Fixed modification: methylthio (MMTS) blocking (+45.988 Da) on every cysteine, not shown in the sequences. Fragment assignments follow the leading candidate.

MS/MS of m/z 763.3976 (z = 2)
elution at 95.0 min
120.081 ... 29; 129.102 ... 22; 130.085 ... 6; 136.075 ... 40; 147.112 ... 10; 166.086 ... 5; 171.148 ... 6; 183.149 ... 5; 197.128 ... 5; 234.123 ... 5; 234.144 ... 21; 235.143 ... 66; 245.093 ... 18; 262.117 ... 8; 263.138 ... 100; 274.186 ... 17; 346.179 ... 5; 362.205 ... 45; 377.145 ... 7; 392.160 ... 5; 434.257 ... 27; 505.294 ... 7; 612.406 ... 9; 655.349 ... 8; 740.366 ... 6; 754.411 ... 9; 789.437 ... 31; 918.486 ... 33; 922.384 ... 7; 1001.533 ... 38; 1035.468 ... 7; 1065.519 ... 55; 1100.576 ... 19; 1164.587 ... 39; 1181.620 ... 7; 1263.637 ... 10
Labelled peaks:
147.112	y1
234.144	y2
434.257	y4
505.294	y5
789.437	y8
918.486	y9
1065.519	y10
1164.587	y11
263.138	b2
362.205	b3
129.102	y1-H2O
130.085	y1-NH3
235.143	a2
346.179	int. VVM[+15.9949]
136.075	Imm-Y
Match: VYVVM[+15.9949]EGNIASLSK 0.99
Formula: C67H112N16O22S
Cleavages seen: 9 of 13
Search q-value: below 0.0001
Protein match: Arrestin-related trafficking adapter 10 (ART10, P18634)
Precursor neutral mass: 1524.781 Da
Stretches of unproven order: V1-Y2, G7-I9, S11-L12

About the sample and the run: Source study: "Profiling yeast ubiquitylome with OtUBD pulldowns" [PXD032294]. The sample was taken from Saccharomyces cerevisiae. Experimental condition: material: whole cell lysate, affinity pulldown eluate; medium: YPD; time: mid-exponential phase. Protein cleavage by trypsin. Note that the instrument was Q Exactive.